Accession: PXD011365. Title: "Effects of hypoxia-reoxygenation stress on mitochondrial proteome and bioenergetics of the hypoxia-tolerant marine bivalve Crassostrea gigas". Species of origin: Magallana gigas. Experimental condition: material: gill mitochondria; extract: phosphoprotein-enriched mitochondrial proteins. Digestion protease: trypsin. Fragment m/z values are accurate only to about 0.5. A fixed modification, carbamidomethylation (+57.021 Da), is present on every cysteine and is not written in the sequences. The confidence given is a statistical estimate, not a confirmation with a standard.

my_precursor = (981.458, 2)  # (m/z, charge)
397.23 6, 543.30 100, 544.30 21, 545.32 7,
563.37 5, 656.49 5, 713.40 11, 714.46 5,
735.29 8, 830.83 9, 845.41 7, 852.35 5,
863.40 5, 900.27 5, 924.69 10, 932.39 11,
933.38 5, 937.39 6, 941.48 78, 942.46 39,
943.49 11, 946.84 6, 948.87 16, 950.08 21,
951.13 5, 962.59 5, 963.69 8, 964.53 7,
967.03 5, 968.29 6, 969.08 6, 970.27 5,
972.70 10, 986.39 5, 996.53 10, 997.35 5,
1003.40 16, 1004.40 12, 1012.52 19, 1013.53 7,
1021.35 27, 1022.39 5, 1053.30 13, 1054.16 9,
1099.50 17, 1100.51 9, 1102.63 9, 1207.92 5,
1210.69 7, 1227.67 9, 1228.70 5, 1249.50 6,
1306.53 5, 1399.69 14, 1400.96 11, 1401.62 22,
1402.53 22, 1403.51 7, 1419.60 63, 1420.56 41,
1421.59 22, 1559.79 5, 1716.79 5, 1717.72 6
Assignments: 543.30 is y5; 941.48 is y9; 1419.60 is b14; 1420.56 is b14 iso1; 942.46 is y9 iso1; 1021.35 is b10; 1401.62 is b14-H2O; 544.30 is y5 iso1; 1012.52 is y10; 1099.50 is y11; 1003.40 is b10-H2O; 1399.69 is y14; 713.40 is y7; 932.39 is b9-H2O; 972.70 is precursor-H2O²⁺; 1227.67 is y12; 830.83 is y16²⁺; 1100.51 is y11 iso1; 735.29 is b7; 1210.69 is y12-NH3; 1013.53 is y10 iso1; 845.41 is b8-H2O; 1717.72 is b17 iso1; 1249.50 is b12; 1022.39 is b10 iso1; 714.46 is y7 iso1; 1716.79 is b17; 1559.79 is y15; 563.37 is b5; 1228.70 is y12 iso1; 863.40 is b8; 1306.53 is b13; 656.49 is y6
Call: GPFTCGDQSAPMGIPAEVK (0.99)
Calculated monoisotopic mass: 1960.9023 Da | Intensity explained: 69% | Measured neutral mass: 1960.901 Da | Order taken from the database: G1-F3, G6-D7, P11-M12, P15-E17, V18-K19